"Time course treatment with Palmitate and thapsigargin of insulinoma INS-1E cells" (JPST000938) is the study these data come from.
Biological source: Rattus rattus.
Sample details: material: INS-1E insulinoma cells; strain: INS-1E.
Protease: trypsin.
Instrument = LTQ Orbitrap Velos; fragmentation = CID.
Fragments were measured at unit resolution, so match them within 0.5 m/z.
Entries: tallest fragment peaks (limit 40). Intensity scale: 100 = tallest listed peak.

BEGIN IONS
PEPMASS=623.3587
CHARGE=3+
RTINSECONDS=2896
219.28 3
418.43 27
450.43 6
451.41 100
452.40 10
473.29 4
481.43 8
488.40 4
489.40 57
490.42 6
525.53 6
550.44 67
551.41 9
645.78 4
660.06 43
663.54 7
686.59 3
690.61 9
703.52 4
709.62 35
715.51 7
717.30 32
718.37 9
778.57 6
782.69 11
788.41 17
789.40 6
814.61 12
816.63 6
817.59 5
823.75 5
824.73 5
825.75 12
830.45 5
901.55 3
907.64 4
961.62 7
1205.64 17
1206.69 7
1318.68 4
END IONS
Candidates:
  [iTRAQ8plex]-LAPEVM[Oxidation]EDLVK[iTRAQ8plex] - 99%
Modified residues: an iTRAQ 8-plex tag on the N-terminus, oxidation on M6 and an iTRAQ 8-plex tag on K11
Mass error: -2.3 ppm
Intensity explained: 75%
Backbone bonds with an ion: 9 of 10
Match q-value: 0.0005
Residues whose order the peaks leave open: P3-E4
Fragment matches: y1 451.41 | y2 550.44 | y3 663.54 | y4 778.57 | y5 907.64 | y9++ 690.61 | b1 418.43 | b2 489.40 | b4 715.51 | b5 814.61 | b6 961.62 | b6++ 481.43 | b8 1205.64 | b9 1318.68 | b9++ 660.06 | b10++ 709.62 | y1 iso1 452.40 | b2 iso1 490.42 | y2 iso1 551.41 | b8 iso1 1206.69